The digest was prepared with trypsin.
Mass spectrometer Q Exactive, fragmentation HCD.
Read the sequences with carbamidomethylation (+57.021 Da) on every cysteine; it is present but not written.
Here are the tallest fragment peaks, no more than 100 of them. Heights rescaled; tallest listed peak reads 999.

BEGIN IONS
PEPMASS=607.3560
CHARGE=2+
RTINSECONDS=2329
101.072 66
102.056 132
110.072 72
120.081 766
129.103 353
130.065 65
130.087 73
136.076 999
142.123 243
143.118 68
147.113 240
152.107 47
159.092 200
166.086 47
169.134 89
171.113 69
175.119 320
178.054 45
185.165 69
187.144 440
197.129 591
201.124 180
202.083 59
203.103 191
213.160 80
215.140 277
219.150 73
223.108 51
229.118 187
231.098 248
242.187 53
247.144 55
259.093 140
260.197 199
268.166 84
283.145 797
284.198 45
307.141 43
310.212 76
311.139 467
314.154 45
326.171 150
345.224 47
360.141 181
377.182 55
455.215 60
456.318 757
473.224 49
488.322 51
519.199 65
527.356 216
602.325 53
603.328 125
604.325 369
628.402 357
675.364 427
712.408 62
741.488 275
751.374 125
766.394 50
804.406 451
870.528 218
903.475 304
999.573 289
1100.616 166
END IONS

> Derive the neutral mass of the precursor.
Result 1212.697 Da; calc: (m/z − 1.00728) × 2.

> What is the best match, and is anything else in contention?
ITEELTAPVLK - 99%

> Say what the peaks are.
y4+ 456.318, b2-H2O+ 197.129, a2+ 187.144, y6+ 628.402, y1-H2O+ 129.103, y9+ 999.573, b2+ 215.140, y7+ 741.488, y1+ 147.113, y8+ 870.528, y5+ 527.356, y2+ 260.197, internal-TEE 360.141, y10+ 1100.616, b3-H2O+ 326.171, imm. E 102.056, internal-APV 268.166, internal-PVL 310.212, y1-NH3+ 130.087, b4-H2O+ 455.215, y2-H2O+ 242.187, b4+ 473.224

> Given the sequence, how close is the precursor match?
The calculated m/z comes out at 607.3556, for an error of +0.7 ppm.

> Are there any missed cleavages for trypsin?
No.